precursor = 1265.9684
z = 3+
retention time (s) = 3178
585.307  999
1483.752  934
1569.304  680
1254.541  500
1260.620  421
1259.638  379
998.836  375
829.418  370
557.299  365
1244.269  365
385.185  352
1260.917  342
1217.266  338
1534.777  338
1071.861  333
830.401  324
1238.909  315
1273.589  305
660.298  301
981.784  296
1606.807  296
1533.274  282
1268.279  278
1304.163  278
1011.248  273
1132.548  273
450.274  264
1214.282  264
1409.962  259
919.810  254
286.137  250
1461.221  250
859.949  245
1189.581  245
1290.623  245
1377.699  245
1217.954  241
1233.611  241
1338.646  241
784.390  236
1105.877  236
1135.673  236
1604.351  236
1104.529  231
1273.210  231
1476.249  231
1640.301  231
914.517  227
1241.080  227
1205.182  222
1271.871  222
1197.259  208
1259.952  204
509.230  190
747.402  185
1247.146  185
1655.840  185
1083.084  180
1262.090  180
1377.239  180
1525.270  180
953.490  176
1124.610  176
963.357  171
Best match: unknown
Neutral mass: 3794.883 Da

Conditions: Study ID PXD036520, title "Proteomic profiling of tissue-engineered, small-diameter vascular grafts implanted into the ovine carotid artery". Taxon: Ovis aries. The digest was prepared with trypsin. These spectra were measured on timsTOF Pro.